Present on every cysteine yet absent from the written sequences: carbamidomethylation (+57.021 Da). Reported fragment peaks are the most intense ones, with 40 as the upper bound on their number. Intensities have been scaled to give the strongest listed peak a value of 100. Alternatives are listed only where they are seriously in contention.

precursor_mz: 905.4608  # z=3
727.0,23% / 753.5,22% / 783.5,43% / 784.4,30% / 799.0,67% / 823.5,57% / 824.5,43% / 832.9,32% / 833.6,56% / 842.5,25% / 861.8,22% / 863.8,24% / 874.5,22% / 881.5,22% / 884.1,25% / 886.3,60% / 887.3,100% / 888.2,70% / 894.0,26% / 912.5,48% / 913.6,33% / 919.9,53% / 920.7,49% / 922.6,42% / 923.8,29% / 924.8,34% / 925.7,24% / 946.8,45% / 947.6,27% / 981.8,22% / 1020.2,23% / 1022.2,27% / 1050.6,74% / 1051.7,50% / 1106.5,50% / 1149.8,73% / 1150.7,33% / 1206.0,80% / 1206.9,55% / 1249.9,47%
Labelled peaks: 823.5: y7; 922.6: y8 +V; 1050.6: y9 +Q; 1149.8: y10 +V; 912.5: b10; 727.0: b15++; 783.5: b16++ +L; 832.9: b17++ +V; 946.8: b19++ +QV; 1020.2: b20++ +F; 1206.0: b23++ +EEL; 913.6: b10 iso1; 923.8: y8 iso1; 1051.7: y9 iso1
Putative peptide: KGGGDVEVAVPENEALVQVFEELSAK, high, 90%
Precursor mass error: -7.5 ppm
Backbone bonds with an ion: 8 of 25
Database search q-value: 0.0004
Protein match: Crossover junction endonuclease MUS81-like HHH domain-containing protein (CHLRE_09g388726v5, A0A2K3DDZ0)
Protein positions: 251-276
Protein's organism: Chlamydomonas reinhardtii
Residues whose order the peaks leave open: K1-V10, P11-A15, E21-L23, S24-K26

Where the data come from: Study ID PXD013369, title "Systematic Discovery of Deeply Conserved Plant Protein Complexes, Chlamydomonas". The origin of the sample is Chlamydomonas reinhardtii. Sample details: run type: fraction series; strain: UTEX 2337 (cell wall-less); material: whole cells; extract: nuclear extract (CelLytic PN kit); method: size exclusion fractionation (BioSep-SEC-s4000), Orbitrap Fusion; fraction: 34. Digestion of the proteins employed trypsin. Fragment m/z values are accurate only to about 0.5.